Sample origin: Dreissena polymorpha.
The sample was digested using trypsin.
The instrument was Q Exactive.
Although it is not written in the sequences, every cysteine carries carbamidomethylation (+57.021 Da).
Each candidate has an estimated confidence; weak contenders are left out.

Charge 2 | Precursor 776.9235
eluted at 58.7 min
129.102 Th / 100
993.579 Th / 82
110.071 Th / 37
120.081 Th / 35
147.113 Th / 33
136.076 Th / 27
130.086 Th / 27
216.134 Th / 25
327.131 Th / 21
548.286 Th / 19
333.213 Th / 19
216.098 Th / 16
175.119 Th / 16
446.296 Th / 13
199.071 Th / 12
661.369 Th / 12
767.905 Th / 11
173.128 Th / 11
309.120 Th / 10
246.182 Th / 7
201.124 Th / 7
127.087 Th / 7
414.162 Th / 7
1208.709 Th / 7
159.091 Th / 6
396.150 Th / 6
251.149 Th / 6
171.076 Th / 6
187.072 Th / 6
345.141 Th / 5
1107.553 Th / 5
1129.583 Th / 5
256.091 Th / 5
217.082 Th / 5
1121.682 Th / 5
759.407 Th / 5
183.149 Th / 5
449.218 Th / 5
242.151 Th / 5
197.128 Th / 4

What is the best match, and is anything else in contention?
ESQSKPGFFVLSVK
Probability: 0.99

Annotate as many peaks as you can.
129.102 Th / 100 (y1-18)
993.579 Th / 82 (y9)
110.071 Th / 37 (?)
120.081 Th / 35 (Imm-F)
147.113 Th / 33 (y1)
136.076 Th / 27 (?)
130.086 Th / 27 (y1-17)
216.134 Th / 25 (SK internal)
327.131 Th / 21 (b3-18)
548.286 Th / 19 (PGFFV internal)
333.213 Th / 19 (y3)
216.098 Th / 16 (SQ internal)
175.119 Th / 16 (?)
446.296 Th / 13 (y4)
199.071 Th / 12 (b2-18)
661.369 Th / 12 (PGFFVL internal)
767.905 Th / 11 (?)
173.128 Th / 11 (LS-28 internal)
309.120 Th / 10 (?)
246.182 Th / 7 (y2)
201.124 Th / 7 (LS internal)
127.087 Th / 7 (?)
414.162 Th / 7 (b4-18)
1208.709 Th / 7 (y11)
159.091 Th / 6 (?)
396.150 Th / 6 (?)
251.149 Th / 6 (?)
171.076 Th / 6 (?)
187.072 Th / 6 (?)
345.141 Th / 5 (b3)
1107.553 Th / 5 (b10)
1129.583 Th / 5 (?)
256.091 Th / 5 (?)
217.082 Th / 5 (b2)
1121.682 Th / 5 (y10)
759.407 Th / 5 (?)
183.149 Th / 5 (?)
449.218 Th / 5 (PGFF internal)
242.151 Th / 5 (?)
197.128 Th / 4 (?)

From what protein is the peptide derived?
protein-tyrosine-phosphatase (DPMN_168460, A0A9D4IZN8), residues 93 to 106.

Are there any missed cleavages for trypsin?
No site was missed.

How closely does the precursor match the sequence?
That is an error of +1.8 ppm, since the calculated m/z is 776.9221.

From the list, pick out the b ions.
b2, b3 and b10.